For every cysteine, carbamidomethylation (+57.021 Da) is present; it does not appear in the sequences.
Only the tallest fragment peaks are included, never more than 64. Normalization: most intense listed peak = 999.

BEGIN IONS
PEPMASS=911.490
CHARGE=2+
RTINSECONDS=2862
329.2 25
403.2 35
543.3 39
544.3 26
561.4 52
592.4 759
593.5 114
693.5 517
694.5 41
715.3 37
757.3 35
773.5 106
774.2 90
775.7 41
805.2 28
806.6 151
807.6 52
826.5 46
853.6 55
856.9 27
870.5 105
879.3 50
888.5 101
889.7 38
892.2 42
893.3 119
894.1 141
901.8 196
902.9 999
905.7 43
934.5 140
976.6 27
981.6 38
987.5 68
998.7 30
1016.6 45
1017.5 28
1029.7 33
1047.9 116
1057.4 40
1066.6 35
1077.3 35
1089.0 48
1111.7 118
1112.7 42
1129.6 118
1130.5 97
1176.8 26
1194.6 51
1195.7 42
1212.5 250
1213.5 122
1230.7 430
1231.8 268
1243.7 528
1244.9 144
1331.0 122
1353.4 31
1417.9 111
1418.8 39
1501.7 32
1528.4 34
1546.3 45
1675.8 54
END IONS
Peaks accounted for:
* 592.4 = y5
* 693.5 = y6 +T
* 806.6 = y7 +L
* 934.5 = y8 +Q
* 1047.9 = y9 +L
* 1243.7 = y11 +PV
* 1331.0 = y12 +S
* 1417.9 = y13 +S
* 773.5 = y15++ +GA
* 775.7 = b8
* 888.5 = b9 +L
* 1016.6 = b10 +Q
* 1129.6 = b11 +L
* 1230.7 = b12 +T
* 1675.8 = b16
* 1029.7 = y9-H2O
* 561.4 = b6-H2O
* 757.3 = b8-H2O
* 870.5 = b9-H2O
* 998.7 = b10-H2O
* 1111.7 = b11-H2O
* 902.9 = precursor-H2O++
* 593.5 = y5 M+1
* 694.5 = y6 M+1
* 807.6 = y7 M+1
* 1017.5 = b10 M+1
* 1130.5 = b11 M+1
* 1231.8 = b12 M+1
* 1244.9 = y11 M+1
* 1418.8 = y13 M+1
Best hit: LYGASSPVLQLTPSNFK [0.99]
PTMs: none; Theoretical neutral mass: 1820.9672 Da; Matched intensity: 73%; Bonds covered: 10 of 16; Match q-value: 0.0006

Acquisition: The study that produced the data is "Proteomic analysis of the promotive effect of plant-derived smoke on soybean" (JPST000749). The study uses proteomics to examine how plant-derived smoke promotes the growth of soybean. The protease used was trypsin. Analysis was carried out on LTQ Orbitrap. Fragments were measured at unit resolution, so match them within 0.5 m/z.